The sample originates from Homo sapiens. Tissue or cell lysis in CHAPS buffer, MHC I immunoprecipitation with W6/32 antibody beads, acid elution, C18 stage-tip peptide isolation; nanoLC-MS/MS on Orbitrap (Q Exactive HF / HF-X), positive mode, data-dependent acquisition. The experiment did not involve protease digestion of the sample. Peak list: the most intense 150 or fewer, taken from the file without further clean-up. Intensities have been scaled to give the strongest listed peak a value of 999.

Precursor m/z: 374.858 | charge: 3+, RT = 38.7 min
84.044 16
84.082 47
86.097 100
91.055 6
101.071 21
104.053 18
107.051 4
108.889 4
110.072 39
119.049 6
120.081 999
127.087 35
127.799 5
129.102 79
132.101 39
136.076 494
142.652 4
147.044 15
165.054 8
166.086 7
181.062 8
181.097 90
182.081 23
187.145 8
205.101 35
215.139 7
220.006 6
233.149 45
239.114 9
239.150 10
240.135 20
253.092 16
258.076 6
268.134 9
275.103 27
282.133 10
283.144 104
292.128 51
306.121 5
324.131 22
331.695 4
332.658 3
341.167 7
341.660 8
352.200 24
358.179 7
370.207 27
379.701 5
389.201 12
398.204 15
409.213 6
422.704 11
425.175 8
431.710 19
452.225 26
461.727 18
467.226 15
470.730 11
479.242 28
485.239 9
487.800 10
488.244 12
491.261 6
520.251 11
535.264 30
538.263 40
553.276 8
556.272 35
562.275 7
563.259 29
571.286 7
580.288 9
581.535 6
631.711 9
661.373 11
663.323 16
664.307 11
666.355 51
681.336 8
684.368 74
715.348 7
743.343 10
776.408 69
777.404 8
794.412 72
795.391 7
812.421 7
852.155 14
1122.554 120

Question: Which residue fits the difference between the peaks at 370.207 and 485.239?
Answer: The spacing of 115.032 matches aspartate (D), whose residue mass is 115.027.

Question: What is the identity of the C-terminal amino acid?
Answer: The residue is leucine or isoleucine (L/I).

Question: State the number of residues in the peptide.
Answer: Length: 9 residues.

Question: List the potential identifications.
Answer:
#1 FYQKADHTL	0.99

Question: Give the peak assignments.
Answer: 84.044 immonium Q-NH3, 84.082 immonium K-NH3, 86.097 immonium L/I, 101.071 immonium Q, 110.072 immonium H, 120.081 immonium F, 132.101 y1+, 136.076 immonium Y, 215.139 y2-H2O+, 233.149 y2+, 239.114 int(HT), 253.092 int(DH), 283.144 a2+, 292.128 int(YQ), 324.131 int(ADH), 352.200 y3-H2O+, 370.207 y3+, 398.204 y7-NH3++, 425.175 int(ADHT), 452.225 int(KADH), 467.226 y4-H2O+, 479.242 y8-H2O++, 485.239 y4+, 488.244 y8++, 491.261 int(YQKA), 538.263 y5-H2O+, 556.272 y5+, 666.355 y6-H2O+, 684.368 y6+, 794.412 y7-H2O+, 795.391 y7-NH3+, 812.421 y7+, 1122.554 precursor+

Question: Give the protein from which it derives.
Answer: BRO1 domain-containing protein BROX (BROX, Q5VW32), residues 219 to 227.